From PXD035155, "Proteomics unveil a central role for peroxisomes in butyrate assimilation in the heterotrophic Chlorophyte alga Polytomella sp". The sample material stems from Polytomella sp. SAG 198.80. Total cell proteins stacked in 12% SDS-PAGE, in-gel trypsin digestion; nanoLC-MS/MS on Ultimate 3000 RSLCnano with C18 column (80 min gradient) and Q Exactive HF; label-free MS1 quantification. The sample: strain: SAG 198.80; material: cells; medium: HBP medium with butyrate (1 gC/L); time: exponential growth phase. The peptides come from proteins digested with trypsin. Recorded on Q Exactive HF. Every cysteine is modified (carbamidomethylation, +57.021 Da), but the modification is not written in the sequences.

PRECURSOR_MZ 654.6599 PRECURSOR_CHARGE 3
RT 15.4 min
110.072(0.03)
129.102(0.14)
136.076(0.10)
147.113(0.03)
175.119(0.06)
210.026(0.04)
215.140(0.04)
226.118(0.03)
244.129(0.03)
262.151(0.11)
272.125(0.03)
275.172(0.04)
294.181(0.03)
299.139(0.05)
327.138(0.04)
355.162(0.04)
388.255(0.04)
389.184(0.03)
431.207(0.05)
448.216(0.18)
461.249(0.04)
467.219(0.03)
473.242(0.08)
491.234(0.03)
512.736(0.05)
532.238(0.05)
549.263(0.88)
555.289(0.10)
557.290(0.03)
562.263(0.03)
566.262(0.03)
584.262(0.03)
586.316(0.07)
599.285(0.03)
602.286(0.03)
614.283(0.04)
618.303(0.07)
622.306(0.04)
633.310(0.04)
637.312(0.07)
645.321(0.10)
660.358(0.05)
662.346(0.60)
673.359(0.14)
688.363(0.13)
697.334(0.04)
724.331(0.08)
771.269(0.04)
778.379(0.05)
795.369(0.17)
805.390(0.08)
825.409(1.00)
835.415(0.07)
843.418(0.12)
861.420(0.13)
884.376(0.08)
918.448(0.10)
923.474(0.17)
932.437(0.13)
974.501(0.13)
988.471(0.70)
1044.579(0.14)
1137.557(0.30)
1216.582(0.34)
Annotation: 136.076 immonium Y, 175.119 y1, 215.140 int. IT, 244.129 int. KD, 262.151 y2, 389.184 b3, 431.207 b7(2+), 448.216 y4, 532.238 y5-NH3, 549.263 y5, 645.321 y6-NH3, 662.346 y6, 825.409 y7, 861.420 b7, 974.501 b8, 988.471 y8, 1137.557 b9, 1216.582 y10
Matches: {"MKETQKDIYYITGESR": "99%"}
Share of listed intensity explained: 62%; Bond coverage: 10 of 15; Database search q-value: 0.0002; Measured neutral mass: 1960.958 Da; Order taken from the database: M1-E3, T4-K6, G13-E14